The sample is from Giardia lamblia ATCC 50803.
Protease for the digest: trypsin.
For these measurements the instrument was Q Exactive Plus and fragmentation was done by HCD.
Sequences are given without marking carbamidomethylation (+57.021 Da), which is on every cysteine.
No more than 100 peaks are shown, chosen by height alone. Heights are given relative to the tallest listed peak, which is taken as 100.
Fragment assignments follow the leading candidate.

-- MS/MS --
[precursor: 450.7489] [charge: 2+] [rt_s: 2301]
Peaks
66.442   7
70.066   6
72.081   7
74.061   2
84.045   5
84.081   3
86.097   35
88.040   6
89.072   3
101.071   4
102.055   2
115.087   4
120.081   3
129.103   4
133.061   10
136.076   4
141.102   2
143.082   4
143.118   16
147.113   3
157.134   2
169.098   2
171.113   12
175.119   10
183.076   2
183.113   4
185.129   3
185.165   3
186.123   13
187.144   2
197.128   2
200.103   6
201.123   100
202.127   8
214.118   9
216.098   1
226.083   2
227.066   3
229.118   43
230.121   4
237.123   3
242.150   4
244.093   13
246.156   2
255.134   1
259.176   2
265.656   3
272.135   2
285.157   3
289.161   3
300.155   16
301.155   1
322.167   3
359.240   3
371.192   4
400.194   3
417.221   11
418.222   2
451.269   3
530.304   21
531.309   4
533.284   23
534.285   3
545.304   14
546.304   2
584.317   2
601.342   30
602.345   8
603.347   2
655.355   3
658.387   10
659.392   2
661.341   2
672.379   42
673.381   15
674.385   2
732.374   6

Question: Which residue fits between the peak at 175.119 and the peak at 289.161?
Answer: The distance between the peaks is 114.042, which fits the residue mass of asparagine (N), 114.043.

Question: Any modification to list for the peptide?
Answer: None.

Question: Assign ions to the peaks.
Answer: y1 +R at 175.119, y2 +N at 289.161, y3 +Q at 417.221, y4 +L at 530.304, y4++ at 265.656, y5 +A at 601.342, y6 +A at 672.379, b2 +DL at 229.118, b3 +A at 300.155, b4 +A at 371.192, y2-NH3 at 272.135, y3-NH3 at 400.194, y5-NH3 at 584.317, y6-NH3 at 655.355, a1 at 88.040, a2 at 201.123, int. AA-CO at 115.087, int. AA at 143.082, int. LA-CO at 157.134, int. LA at 185.129, int. LQ at 242.150, immonium Q-NH3 at 84.045, immonium L/I at 86.097, immonium Q at 101.071, a2 iso1 at 202.127, b2 iso1 at 230.121, b3 iso1 at 301.155, y3 iso1 at 418.222, y4 iso1 at 531.309, y5 iso1 at 602.345, y5 iso2 at 603.347, y6 iso1 at 673.381, y6 iso2 at 674.385

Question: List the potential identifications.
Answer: DLAALQNR
ID confidence: confident

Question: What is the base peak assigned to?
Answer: That's a2 at m/z 201.123, in other words the first 2 residues (DL), charge 1+, minus CO.

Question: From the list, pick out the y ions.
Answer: y1, y2, y3, y4, y5 and y6.